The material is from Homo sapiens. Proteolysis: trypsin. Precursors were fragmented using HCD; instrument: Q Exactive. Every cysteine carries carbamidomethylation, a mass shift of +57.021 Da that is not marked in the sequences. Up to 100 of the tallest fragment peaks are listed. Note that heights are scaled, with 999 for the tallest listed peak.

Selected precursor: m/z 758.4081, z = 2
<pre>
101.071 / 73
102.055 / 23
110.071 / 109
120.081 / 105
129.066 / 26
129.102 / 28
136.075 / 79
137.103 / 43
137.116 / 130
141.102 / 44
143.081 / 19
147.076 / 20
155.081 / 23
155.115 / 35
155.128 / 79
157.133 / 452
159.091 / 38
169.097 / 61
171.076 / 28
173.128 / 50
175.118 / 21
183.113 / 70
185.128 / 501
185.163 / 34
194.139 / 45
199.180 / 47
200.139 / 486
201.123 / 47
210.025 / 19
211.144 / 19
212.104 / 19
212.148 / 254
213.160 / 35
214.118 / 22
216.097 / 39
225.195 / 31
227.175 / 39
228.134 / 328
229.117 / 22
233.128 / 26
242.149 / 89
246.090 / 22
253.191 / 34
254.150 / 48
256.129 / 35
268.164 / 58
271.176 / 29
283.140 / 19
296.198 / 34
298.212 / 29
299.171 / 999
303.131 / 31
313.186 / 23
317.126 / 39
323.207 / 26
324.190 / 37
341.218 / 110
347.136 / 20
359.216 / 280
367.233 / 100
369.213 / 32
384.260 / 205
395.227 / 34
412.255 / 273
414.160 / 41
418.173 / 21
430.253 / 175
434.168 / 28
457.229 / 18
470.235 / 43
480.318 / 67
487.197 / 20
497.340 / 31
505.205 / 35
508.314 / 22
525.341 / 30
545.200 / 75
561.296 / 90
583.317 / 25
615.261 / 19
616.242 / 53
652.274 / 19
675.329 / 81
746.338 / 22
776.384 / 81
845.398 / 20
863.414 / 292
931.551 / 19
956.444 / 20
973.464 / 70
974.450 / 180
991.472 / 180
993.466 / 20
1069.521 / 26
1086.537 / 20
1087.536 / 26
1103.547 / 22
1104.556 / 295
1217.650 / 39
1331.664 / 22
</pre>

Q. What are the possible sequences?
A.
1. ALNILQSTNMAFGK(+8.01): very high

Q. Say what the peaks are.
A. 101.071 -> immonium Q | 120.081 -> immonium F | 137.116 -> y1-H2O | 155.128 -> y1 | 157.133 -> a2 | 185.128 -> b2 | 194.139 -> y2-H2O | 199.180 -> internal IL-CO | 200.139 -> internal LN-CO | 212.148 -> y2 | 216.097 -> internal QS | 227.175 -> internal IL | 228.134 -> internal LN | 242.149 -> internal LQ | 246.090 -> internal NM | 271.176 -> a3 | 299.171 -> b3 | 303.131 -> internal STN | 317.126 -> internal NMA | 341.218 -> internal LNI | 347.136 -> internal TNM | 359.216 -> y3 | 384.260 -> a4 | 395.227 -> b4-NH3 | 412.255 -> b4 | 418.173 -> internal TNMA | 430.253 -> y4 | 434.168 -> internal STNM | 497.340 -> a5 | 508.314 -> b5-NH3 | 525.341 -> b5 | 561.296 -> y5 | 776.384 -> y7 | 845.398 -> y8-H2O | 863.414 -> y8 | 973.464 -> y9-H2O | 974.450 -> y9-NH3 | 991.472 -> y9 | 1086.537 -> y10-H2O | 1087.536 -> y10-NH3 | 1104.556 -> y10 | 1217.650 -> y11

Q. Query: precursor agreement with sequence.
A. By calculation the m/z is 758.4076, which means an error of +0.7 ppm.

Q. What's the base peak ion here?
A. The ion b3 gives the peak at m/z 299.171; it corresponds to the first 3 residues (ALN), charge 1+.

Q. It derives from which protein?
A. Replication factor C subunit 5 (RFC5, P40937), residues 216 to 229.

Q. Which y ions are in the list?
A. y1, y2, y3, y4, y5, y7, y8, y9, y10 and y11.